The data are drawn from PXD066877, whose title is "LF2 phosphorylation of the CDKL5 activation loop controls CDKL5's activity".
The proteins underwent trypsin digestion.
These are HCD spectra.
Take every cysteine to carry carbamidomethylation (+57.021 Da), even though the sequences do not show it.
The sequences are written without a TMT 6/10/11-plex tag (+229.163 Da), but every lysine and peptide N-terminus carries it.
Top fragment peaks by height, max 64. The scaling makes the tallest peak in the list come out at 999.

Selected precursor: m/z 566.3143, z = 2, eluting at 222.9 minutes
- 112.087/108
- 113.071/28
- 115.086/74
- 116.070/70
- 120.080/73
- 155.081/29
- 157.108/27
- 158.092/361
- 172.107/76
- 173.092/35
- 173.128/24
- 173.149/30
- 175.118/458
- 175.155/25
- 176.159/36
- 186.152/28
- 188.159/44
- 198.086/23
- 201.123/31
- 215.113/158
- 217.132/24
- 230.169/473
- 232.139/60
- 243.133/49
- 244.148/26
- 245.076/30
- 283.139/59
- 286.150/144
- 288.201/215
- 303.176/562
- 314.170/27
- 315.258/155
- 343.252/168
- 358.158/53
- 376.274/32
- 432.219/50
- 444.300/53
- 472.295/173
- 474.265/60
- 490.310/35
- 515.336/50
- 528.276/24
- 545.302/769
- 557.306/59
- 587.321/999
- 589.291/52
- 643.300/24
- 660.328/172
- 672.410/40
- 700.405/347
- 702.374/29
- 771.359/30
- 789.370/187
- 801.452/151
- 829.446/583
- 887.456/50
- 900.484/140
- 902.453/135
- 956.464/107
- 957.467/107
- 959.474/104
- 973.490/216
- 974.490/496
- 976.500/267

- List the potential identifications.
  LEDLEAGR (very strong)

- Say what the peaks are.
  175.118: y1
232.139: y2
303.176: y3
432.219: y4
545.302: y5
660.328: y6
789.370: y7
343.252: b1
472.295: b2
587.321: b3
700.405: b4
829.446: b5
900.484: b6
157.108: y1-H2O
158.092: y1-NH3
215.113: y2-NH3
286.150: y3-NH3
528.276: y5-NH3
643.300: y6-NH3
771.359: y7-H2O
315.258: a1
444.300: a2
672.410: a4
801.452: a5
557.306: parent-H2O++
243.133: int LE
245.076: int ED
314.170: int LEA
358.158: int EDL
112.087: imm. R-NH3
230.169: whole tag

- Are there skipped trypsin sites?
  It has none.

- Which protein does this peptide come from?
  Flagellar-associated protein 172 (FAP172, A0A0A1GYE8), residues 842 to 849.

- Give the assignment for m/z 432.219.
  You are looking at y4 at m/z 432.219, which corresponds to the last 4 residues (EAGR), charge 1+.

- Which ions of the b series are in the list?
  b1, b2, b3, b4, b5 and b6.